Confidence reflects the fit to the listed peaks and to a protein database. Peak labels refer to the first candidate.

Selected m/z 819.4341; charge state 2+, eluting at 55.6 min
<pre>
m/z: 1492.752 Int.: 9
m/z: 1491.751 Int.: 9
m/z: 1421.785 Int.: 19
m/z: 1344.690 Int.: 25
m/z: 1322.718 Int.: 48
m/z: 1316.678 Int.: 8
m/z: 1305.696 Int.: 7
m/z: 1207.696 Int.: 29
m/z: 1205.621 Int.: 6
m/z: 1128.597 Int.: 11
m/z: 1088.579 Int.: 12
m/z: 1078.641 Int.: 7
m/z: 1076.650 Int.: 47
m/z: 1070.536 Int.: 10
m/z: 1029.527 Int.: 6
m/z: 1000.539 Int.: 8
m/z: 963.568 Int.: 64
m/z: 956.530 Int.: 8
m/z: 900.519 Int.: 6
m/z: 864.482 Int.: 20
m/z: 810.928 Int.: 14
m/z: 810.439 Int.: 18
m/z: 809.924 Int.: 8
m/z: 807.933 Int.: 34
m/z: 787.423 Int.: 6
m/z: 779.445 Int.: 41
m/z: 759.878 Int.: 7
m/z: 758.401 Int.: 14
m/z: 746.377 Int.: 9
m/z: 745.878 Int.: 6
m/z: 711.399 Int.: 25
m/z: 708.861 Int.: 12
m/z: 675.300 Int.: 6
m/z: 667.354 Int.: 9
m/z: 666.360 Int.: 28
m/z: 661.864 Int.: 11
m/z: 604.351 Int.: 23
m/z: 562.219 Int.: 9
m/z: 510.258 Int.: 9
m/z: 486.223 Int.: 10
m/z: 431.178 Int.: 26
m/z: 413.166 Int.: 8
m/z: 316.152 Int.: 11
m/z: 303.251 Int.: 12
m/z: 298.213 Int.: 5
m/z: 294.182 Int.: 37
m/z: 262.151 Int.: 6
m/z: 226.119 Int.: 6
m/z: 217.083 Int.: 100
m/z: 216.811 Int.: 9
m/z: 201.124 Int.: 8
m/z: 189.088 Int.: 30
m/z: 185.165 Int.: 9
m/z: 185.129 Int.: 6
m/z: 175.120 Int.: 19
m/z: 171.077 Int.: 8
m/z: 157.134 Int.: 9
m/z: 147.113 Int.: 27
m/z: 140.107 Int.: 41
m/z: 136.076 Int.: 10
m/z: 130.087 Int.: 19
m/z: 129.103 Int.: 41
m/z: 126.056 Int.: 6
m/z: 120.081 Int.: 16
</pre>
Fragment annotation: [(147.113, "y1"), (294.182, "y2"), (510.258, "y4"), (666.360, "y5"), (779.445, "y6"), (963.568, "y7"), (1076.650, "y8"), (1207.696, "y9"), (604.351, "y9++"), (1322.718, "y10"), (661.864, "y10++"), (1421.785, "y11"), (711.399, "y11++"), (217.083, "b2"), (316.152, "b3"), (431.178, "b4"), (562.219, "b5"), (675.300, "b6"), (1344.690, "b11"), (1491.751, "b12"), (746.377, "b12++"), (129.103, "y1-H2O"), (130.087, "y1-NH3"), (1305.696, "y10-NH3"), (413.166, "b4-H2O"), (189.088, "a2"), (810.439, "precursor-H2O++"), (810.928, "precursor-NH3++"), (298.213, "internal LK(prop)"), (120.081, "immonium F"), (1492.752, "b12 M+1")]
Possible peptides: {"SEVDMLK(prop)IRSEFK": "90%"}
Cleavages seen: 10 of 12
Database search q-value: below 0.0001
Stretches of unproven order: S1-E2, S10-E11

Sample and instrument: This sample is of Homo sapiens origin. Conditions of this sample: strain: U2OS; material: cells (histone gel bands from total extract). The protein sample was treated with trypsin for digestion. Instrument = Q Exactive HF; fragmentation = HCD.